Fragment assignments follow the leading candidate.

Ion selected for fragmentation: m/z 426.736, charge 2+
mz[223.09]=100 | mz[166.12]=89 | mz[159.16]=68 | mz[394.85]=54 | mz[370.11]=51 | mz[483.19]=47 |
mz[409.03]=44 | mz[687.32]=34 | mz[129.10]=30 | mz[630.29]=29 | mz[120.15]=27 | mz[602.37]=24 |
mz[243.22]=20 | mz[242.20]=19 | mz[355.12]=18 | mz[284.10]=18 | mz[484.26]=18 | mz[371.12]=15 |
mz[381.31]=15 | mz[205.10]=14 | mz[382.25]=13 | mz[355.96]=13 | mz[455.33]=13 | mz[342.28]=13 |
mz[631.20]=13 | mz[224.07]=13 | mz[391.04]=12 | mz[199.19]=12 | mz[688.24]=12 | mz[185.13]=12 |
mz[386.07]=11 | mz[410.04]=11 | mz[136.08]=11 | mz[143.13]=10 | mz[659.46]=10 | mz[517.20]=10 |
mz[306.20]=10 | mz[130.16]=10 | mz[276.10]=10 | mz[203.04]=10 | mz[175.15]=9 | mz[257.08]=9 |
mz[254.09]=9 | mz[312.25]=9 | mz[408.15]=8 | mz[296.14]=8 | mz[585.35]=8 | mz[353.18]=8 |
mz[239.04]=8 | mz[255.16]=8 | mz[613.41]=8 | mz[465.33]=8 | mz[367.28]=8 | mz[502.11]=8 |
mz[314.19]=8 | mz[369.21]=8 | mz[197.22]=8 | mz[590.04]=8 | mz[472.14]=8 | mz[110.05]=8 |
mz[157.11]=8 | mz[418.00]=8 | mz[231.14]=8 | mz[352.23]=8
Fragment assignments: 120.15 is imm(F), 166.12 is y1, 205.10 is y2-18, 223.09 is y2, 239.04 is b3-18, 257.08 is b3, 352.23 is b4-18, 353.18 is b4-17, 370.11 is y3 or b4, 465.33 is b5-18, 483.19 is y4, 484.26 is y4 isotope, 630.29 is b6, 631.20 is b6 isotope, 687.32 is b7, 688.24 is b7 isotope
Peptide call: KAGLLFGM(ox)
How sure: 98%
PTMs: oxidation on M8
Chemical formula: C39H65N9O10S
Intensity explained: 41%
Bond coverage: 4 of 7
Neutral mass: 851.457 Da
Termini: one end was not made by the enzyme
Order not fixed by the main ion series: K1-G3, L5-F6

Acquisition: enzyme=trypsin. The technique used to fragment the peptides was HCD. Fragment m/z values are accurate only to about 0.5.